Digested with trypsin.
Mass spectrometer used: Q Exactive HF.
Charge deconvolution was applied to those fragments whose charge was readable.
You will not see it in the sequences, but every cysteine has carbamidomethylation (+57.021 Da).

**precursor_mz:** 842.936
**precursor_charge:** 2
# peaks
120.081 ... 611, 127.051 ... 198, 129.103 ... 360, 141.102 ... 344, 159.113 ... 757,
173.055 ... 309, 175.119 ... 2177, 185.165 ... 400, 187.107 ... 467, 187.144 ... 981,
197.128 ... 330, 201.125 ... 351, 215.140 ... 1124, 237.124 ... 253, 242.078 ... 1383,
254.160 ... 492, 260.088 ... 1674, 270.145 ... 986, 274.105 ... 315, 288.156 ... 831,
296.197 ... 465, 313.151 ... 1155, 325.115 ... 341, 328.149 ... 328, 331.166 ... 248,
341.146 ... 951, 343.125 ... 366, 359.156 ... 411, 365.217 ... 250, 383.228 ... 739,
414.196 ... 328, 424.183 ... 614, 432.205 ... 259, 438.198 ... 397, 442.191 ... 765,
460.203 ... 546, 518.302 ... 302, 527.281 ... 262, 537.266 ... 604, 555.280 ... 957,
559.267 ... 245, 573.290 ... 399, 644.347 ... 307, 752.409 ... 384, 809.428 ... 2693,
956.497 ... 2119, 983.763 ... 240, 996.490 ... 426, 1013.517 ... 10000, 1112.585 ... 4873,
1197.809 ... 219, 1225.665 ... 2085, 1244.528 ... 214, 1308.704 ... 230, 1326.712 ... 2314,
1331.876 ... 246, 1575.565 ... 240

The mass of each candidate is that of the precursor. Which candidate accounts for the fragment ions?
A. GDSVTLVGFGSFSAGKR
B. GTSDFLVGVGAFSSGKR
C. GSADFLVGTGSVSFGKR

A = GDSVTLVGFGSFSAGKR. Matched b and y fragment ions: 14 for A, 3 for B and 1 for C.

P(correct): 99%
Peaks accounted for:
y10 1013.517
y11 1112.585
y8 809.428
y13 1326.712
y1 175.119
y9 956.497
y12 1225.665
b3 260.088
b3-18 242.078
int(TL) 215.140
int(SVT-18) 270.145
int(TL-28) 187.144
b6-18 555.280
b4-18 341.146
int(SVT) 288.156
b5-18 442.191
int(SV-28) 159.113
immonium F 120.081
b5 460.203
int(SV) 187.107
y10-17 996.490
b4 359.156
b6 573.290
y7 752.409
int(VT) 201.125
int(TL-18) 197.128
b2 173.055
y5 518.302
y13-18 1308.704